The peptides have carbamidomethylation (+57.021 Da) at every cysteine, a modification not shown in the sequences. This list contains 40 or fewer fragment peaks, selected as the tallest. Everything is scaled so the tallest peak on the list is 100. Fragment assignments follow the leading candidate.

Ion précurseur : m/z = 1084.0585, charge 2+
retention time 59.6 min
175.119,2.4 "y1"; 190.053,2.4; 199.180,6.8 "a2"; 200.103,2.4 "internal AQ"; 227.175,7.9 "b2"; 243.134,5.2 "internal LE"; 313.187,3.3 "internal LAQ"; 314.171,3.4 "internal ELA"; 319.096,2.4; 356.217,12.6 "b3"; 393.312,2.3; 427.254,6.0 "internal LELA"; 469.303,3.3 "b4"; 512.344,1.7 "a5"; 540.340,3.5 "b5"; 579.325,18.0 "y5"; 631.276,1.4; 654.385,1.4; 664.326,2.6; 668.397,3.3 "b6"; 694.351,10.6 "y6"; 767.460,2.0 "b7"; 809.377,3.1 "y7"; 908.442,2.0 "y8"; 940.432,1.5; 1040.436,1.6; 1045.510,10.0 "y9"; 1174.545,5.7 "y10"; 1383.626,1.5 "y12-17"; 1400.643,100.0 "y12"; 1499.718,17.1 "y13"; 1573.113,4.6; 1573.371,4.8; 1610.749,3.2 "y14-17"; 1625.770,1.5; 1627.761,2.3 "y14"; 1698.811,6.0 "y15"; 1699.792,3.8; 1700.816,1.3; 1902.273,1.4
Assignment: LLELAQVPEEHVDDFASVR (very high)
Formula: C96H151N25O32; Calculated monoisotopic mass: 2166.0957 Da; Precursor mass error: +3.1 ppm; Explained intensity: 88%; Bond coverage: 13 of 18; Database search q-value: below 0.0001; Species: Schistosoma mansoni

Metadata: Sample from Schistosoma mansoni. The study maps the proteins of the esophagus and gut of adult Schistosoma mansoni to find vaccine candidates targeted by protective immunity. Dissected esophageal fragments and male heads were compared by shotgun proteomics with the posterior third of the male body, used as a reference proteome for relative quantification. Recorded for this sample: material: esophageal fragment; time: adult, 45 days after mouse infection. The proteins underwent trypsin digestion.